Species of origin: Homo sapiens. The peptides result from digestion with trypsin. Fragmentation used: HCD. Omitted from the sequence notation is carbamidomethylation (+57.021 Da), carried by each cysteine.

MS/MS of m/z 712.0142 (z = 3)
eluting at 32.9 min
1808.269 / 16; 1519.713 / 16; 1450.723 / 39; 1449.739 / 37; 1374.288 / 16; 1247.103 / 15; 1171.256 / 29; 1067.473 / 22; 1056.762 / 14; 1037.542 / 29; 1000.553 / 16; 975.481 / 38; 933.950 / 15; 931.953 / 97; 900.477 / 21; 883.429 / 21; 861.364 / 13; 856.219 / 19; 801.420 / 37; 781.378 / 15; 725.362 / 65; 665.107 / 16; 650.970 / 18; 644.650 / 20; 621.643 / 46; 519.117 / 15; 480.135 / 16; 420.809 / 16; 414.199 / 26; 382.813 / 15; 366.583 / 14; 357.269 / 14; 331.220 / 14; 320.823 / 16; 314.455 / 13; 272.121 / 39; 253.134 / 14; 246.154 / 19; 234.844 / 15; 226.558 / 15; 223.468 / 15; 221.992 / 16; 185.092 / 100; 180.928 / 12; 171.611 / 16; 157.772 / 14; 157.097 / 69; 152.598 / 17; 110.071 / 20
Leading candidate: SPSPSTQPWEHVNAIQEAR (prob. 0.90)
Bond coverage: 8 of 18 | Protein's organism: Homo sapiens | Precursor neutral mass: 2133.021 Da
Identified fragments: 185.092 [b2], 931.953 [y16^2], 157.097 [a2], 725.362 [y12^2], 621.643 [y16^3], 272.121 [b3], 975.481 [y17^2], 801.420 [y7], 1449.739 [y12], 1037.542 [y9], 900.477 [y8], 883.429 [y15^2], 110.071 [imm(H)], 246.154 [y2]